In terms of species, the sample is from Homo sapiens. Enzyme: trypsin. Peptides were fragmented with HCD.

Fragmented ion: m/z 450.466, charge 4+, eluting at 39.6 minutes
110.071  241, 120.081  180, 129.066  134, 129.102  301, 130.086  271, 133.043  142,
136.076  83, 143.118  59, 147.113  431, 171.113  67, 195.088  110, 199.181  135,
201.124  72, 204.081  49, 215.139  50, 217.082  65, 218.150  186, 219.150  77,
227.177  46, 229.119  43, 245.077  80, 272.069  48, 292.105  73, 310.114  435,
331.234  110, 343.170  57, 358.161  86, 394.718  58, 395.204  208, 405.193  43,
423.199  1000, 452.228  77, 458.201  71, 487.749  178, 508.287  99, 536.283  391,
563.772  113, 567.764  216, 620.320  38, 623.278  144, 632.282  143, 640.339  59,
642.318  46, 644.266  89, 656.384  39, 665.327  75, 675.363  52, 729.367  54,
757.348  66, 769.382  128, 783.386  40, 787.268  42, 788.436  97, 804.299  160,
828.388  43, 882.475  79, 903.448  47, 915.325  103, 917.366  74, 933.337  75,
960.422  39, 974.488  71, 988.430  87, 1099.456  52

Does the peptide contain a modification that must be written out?
Yes; carbamidomethylation on C7.

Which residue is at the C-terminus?
Lysine, K.

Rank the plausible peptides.
HGDLLEC(+57.02)ADDRADLAK
Estimated probability: 0.99
Runners-up: nothing close

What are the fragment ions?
{"imm H": 110.071, "y1-H2O": 129.102, "y1-NH3": 130.086, "imm C(cam)": 133.043, "y1": 147.113, "b2": 195.088, "internal LL-CO": 199.181, "y2-NH3": 201.124, "y2": 218.150, "internal LL": 227.177, "internal DL": 229.119, "b3-H2O": 292.105, "b3": 310.114, "y3": 331.234, "internal DRA": 343.170, "y7 2+": 394.718, "a4": 395.204, "b4-H2O": 405.193, "b4": 423.199, "y8 2+": 452.228, "internal ADDR": 458.201, "y9 2+": 487.749, "a5": 508.287, "b5": 536.283, "y10 2+": 567.764, "y11-H2O 2+": 623.278, "y11 2+": 632.282, "b6": 665.327, "y7": 788.436, "y8": 903.448, "y9": 974.488}

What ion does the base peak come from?
The peak at m/z 423.199 is the ion b4, which here means the first 4 residues (HGDL), charge 1+.

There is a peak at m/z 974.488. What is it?
m/z 974.488 is identified as y9, representing the last 9 residues (ADDRADLAK), charge 1+.

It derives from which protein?
Albumin (ALB, P02768), residues 271 to 286 (other genes whose proteins hold it: 1).